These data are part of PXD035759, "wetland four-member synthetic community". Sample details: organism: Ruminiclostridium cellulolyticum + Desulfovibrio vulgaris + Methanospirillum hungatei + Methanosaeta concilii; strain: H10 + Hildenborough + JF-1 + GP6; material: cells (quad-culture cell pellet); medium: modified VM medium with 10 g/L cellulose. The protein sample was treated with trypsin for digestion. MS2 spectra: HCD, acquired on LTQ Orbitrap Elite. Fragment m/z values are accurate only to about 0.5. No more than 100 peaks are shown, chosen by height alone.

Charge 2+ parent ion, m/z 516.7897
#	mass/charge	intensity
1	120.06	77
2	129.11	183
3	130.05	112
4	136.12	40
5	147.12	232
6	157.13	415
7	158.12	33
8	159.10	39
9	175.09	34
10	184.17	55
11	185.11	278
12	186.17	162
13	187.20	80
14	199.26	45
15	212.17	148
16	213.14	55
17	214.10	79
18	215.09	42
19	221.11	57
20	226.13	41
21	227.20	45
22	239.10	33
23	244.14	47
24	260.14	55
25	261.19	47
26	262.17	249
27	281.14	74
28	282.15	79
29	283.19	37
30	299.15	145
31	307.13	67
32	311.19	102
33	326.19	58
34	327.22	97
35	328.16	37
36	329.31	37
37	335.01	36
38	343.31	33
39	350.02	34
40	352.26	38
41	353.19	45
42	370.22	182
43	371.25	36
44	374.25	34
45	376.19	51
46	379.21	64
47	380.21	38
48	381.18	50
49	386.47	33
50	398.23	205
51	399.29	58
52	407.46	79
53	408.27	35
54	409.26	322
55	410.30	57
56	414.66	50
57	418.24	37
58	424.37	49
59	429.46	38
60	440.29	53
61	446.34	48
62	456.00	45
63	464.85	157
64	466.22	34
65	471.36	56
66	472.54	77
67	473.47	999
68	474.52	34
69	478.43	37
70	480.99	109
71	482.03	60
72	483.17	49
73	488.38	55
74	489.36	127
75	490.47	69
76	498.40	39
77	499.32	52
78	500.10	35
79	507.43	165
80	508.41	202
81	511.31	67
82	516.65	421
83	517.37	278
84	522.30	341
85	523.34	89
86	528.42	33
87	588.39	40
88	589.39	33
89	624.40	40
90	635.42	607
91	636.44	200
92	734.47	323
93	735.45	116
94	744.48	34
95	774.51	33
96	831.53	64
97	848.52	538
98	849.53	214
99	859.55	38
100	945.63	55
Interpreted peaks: 147.12: y1, 262.17: y2, 409.26: y3, 522.30: y4, 635.42: y5, 734.47: y6, 848.52: y7, 945.63: y8, 473.47: y8(2+), 185.11: b2, 299.15: b3, 398.23: b4, 511.31: b5, 624.40: b6, 129.11: y1-H2O, 244.14: y2-H2O, 831.53: y7-NH3, 281.14: b3-H2O, 282.15: b3-NH3, 381.18: b4-NH3, 157.13: a2, 370.22: a4, 120.06: imm(F), 399.29: b4 13C, 410.30: y3 13C, 523.34: y4 13C, 636.44: y5 13C, 735.45: y6 13C, 849.53: y7 13C
Best hit: SPNVLLFDK
How sure: 99%
Mods: none; Elemental formula: C48H77N11O14; Intensity explained: 57%; Bond coverage: 8 of 8; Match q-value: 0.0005; From protein: Uncharacterized protein (Ccel_0835, B8I8H9); Protein positions: 178-186; Protein's organism: Ruminiclostridium cellulolyticum; Neutral mass: 1031.565 Da; Peptide ends: one end was not made by the enzyme; Residues whose order the peaks leave open: none